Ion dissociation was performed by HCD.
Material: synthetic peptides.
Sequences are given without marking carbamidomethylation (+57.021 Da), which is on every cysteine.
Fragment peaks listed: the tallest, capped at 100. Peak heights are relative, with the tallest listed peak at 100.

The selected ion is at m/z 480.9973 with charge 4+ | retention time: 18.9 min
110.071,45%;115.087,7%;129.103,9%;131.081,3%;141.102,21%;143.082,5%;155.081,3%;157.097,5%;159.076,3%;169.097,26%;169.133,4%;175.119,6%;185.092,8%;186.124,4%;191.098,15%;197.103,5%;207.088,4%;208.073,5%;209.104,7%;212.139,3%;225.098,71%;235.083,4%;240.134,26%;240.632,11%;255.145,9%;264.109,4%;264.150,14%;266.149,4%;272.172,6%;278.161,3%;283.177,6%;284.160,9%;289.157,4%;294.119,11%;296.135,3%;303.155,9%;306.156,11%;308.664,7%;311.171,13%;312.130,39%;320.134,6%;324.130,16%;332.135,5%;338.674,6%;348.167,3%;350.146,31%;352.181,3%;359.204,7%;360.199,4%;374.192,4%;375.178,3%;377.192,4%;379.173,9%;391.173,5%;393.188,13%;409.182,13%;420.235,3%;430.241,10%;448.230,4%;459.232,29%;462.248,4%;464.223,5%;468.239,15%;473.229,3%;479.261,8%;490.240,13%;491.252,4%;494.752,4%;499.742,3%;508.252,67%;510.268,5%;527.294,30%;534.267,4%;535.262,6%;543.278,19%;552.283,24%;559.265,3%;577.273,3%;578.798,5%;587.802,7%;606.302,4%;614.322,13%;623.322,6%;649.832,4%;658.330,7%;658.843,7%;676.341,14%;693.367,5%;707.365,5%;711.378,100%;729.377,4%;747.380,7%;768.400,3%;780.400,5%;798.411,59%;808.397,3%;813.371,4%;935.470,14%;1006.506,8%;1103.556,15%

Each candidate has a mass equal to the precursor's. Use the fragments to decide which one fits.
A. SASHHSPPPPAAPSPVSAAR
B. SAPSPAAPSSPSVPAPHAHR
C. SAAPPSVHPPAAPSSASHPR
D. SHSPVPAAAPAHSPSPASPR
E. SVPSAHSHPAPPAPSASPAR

Choice D, SHSPVPAAAPAHSPSPASPR. Matches (b and y ions) = 2 for A, 2 for B, 6 for C, 27 for D and 4 for E.

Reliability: 99%
Matched peaks: H immonium = 110.071 | internal-AA-CO = 115.087 | internal-AS-CO = 131.081 | internal-PA-CO = 141.102 | internal-AA = 143.082 | internal-SP-CO = 157.097 | internal-AS = 159.076 | internal-PA = 169.097 | y1 = 175.119 | internal-SP = 185.092 | a2 = 197.103 | b2-H2O = 207.088 | internal-AH = 209.104 | b2 = 225.098 | internal-PAA = 240.134 | y2-NH3 = 255.145 | y5++ = 264.150 | internal-SPV-H2O = 266.149 | y2 = 272.172 | internal-SPV = 284.160 | b3-H2O = 294.119 | internal-AHS = 296.135 | b6++ = 303.155 | internal-PAH = 306.156 | internal-PAAA = 311.171 | b3 = 312.130 | b7++ = 338.674 | y3 = 359.204 | b8++ = 374.192 | internal-APAH = 377.192 | b4-H2O = 391.173 | internal-PAHS = 393.188 | b4 = 409.182 | y4 = 430.241 | y9-H2O++ = 459.232 | y9++ = 468.239 | internal-PAAAPA = 479.261 | b5-H2O = 490.240 | y10-H2O++ = 494.752 | b5 = 508.252 | y5-NH3 = 510.268 | y5 = 527.294 | y11-H2O++ = 543.278 | y11++ = 552.283 | internal-PAHSPS = 577.273 | y12-H2O++ = 578.798 | y12++ = 587.802 | y6 = 614.322 | y13++ = 623.322 | y14-H2O++ = 649.832 | b7-H2O = 658.330 | y14++ = 658.843 | b7 = 676.341 | y7-H2O = 693.367 | y15++ = 707.365 | y7 = 711.378 | b8 = 747.380 | y8-H2O = 780.400 | y8 = 798.411 | y9 = 935.470 | y10 = 1006.506 | y11 = 1103.556